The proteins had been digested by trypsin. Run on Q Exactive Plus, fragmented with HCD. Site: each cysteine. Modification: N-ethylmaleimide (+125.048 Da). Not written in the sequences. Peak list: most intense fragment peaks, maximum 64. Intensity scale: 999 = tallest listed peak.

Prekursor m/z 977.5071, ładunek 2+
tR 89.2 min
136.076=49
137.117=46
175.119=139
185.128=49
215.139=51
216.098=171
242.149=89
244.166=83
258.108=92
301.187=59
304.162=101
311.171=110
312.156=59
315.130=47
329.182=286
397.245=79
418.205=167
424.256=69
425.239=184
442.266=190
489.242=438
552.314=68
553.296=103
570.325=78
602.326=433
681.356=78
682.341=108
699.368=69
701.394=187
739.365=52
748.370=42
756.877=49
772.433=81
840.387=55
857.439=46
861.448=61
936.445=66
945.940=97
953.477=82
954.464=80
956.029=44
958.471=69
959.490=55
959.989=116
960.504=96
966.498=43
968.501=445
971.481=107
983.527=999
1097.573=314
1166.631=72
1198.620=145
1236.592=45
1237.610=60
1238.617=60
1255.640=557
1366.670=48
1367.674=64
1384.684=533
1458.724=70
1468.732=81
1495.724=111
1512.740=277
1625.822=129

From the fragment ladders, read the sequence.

Precursor at m/z 977.5071 and 2+, hence neutral mass 1953.000 Da.

The y series is read from the C-terminus and starts from water plus a proton (19.018):
y1 175.119: +156.101 = R
y2 304.162: +129.043 = E
y3 418.205: +114.043 = N
y4 489.242: +71.037 = A
y5 602.326: +113.084 = L/I
y6 701.394: +99.068 = V
y7 772.433: +71.039 = A
y9 983.527: +211.094 = tentatively N + P, order unknown
y10 1097.573: +114.046 = N
y11 1198.620: +101.047 = T
y12 1255.640: +57.020 = G
y13 1384.684: +129.044 = E
y14 1512.740: +128.056 = Q
y15 1625.822: +113.082 = L/I
Intact peptide (MH+) less the final y ion: 328.18 = unidentified residues

b ions in order from the N-terminus, measured from a proton (1.007):
b2 216.098: +215.091 = tentatively N + T, or Q + S, order unknown
b3 329.182: +113.084 = L/I
b4 442.266: +113.084 = L/I
b5 570.325: +128.059 = Q
b6 699.368: +129.043 = E
b8 857.439: +158.071 = tentatively A + S, or G + T, order unknown
b9 971.481: +114.042 = N

Partial sequence: [215.091]LLQEGTN[211.094]AVLANER. L is written for L/I.

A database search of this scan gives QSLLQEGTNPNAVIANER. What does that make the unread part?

QS accounts for the 215.091 gap (calc. 215.091).
PN accounts for the 211.094 gap (calc. 211.096).
Whole peptide: calculated 1952.992 Da, measured 1953.000.

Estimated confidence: 0.99
What each peak is: 175.119 [y(1)], 185.128 [internal IA], 216.098 [b(2)], 242.149 [internal LQ], 258.108 [internal QE], 301.187 [a(3)], 304.162 [y(2)], 311.171 [b(3)-H2O], 312.156 [b(3)-NH3], 315.130 [internal QEG], 329.182 [b(3)], 418.205 [y(3)], 424.256 [b(4)-H2O], 425.239 [b(4)-NH3], 442.266 [b(4)], 489.242 [y(4)], 552.314 [b(5)-H2O], 553.296 [b(5)-NH3], 570.325 [b(5)], 602.326 [y(5)], 681.356 [b(6)-H2O], 682.341 [b(6)-NH3], 699.368 [b(6)], 701.394 [y(6)], 739.365 [b(7)-NH3], 756.877 [y(14)^2], 772.433 [y(7)], 857.439 [b(8)], 861.448 [y(16)-NH3^2], 953.477 [b(9)-H2O], 966.498 [y(9)-NH3], 968.501 [parent-H2O^2], 971.481 [b(9)], 983.527 [y(9)], 1097.573 [y(10)], 1198.620 [y(11)], 1236.592 [b(12)-NH3], 1238.617 [y(12)-NH3], 1255.640 [y(12)], 1366.670 [y(13)-H2O], 1367.674 [y(13)-H2O isotope], 1384.684 [y(13)], 1495.724 [y(14)-NH3], 1512.740 [y(14)], 1625.822 [y(15)]